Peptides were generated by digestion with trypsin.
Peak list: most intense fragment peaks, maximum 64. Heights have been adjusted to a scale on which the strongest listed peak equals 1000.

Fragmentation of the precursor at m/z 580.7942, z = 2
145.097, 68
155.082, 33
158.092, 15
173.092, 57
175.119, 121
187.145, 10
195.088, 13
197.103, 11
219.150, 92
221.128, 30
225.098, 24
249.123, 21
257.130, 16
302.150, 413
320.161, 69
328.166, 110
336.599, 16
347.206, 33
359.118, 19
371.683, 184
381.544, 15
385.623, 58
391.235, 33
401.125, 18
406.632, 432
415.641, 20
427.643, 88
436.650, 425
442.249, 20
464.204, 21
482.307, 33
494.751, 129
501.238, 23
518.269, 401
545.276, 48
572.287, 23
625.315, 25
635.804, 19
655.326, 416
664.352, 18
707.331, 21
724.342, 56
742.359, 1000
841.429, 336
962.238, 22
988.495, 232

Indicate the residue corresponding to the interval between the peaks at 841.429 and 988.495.
Gap 147.066: phenylalanine (F), residue mass 147.068.

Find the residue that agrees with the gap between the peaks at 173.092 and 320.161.
The peaks are 147.069 apart, matching phenylalanine (F) with residue mass 147.068.

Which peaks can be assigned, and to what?
175.119 [y1], 347.206 [y3], 518.269 [y5], 655.326 [y6], 328.166 [y6^2], 742.359 [y7], 371.683 [y7^2], 841.429 [y8], 988.495 [y9], 494.751 [y9^2], 545.276 [y10^2], 173.092 [b2], 320.161 [b3], 158.092 [y1-17], 501.238 [y5-17], 724.342 [y7-18], 155.082 [b2-18], 302.150 [b3-18], 625.315 [b6-18], 145.097 [a2], 572.287 [parent-17^2], 195.088 [internal HG], 197.103 [internal SH-28], 221.128 [internal TF-28], 225.098 [internal SH], 249.123 [internal TF]

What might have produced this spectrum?
1. ATFVSHGNTAR - confident, 99%

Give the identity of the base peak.
That's y7 at m/z 742.359, in other words the last 7 residues (SHGNTAR), charge 1+.